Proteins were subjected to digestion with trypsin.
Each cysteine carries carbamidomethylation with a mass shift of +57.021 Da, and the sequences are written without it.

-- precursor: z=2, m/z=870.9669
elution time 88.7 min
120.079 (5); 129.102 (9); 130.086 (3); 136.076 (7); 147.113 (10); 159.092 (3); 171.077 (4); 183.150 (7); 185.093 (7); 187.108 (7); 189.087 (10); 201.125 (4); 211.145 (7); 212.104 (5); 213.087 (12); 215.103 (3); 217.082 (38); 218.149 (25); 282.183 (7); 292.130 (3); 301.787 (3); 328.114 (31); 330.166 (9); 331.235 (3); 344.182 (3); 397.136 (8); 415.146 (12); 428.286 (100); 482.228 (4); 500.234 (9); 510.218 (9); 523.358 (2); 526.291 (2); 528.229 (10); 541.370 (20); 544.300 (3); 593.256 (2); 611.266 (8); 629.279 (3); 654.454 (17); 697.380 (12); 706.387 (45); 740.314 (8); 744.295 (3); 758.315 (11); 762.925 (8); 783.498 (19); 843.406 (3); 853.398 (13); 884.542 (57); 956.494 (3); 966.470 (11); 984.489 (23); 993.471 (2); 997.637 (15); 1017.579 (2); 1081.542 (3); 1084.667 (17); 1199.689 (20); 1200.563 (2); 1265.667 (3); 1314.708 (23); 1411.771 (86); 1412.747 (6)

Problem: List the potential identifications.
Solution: TDIPDDSLTELLPIAK (confidence 0.99)

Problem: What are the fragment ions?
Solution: y1 at 147.11, y2 at 218.15, y3 at 331.24, y4 at 428.29, y5 at 541.37, y6 at 654.45, y7 at 783.50, y8 at 884.54, y9 at 997.64, y10 at 1084.67, y11 at 1199.69, y12 at 1314.71, y13 at 1411.77, y13^2+ at 706.39, y14^2+ at 762.93, b2 at 217.08, b3 at 330.17, b11 at 1200.56, y1-H2O at 129.10, y1-NH3 at 130.09, y2-NH3 at 201.13, y13-H2O^2+ at 697.38, a2 at 189.09, internal-IP-CO at 183.15, internal-PD-CO at 185.09, internal-IP at 211.15, internal-PD at 213.09, internal-PIA at 282.18, internal-PDD at 328.11, internal-LTE at 344.18, internal-PDDS at 415.15, internal-PDDSL at 528.23, internal-PDDSLT at 629.28

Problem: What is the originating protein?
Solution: Adenosine 5'-monophosphoramidase HNT1 (SMACR_05912, A0A8S9A0D2), residues 67 to 82.

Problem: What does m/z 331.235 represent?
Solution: Identity of m/z 331.235: y3 - the last 3 residues (IAK), charge 1+.

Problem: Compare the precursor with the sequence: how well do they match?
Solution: 0.0 ppm, based on a calculated m/z of 870.9669.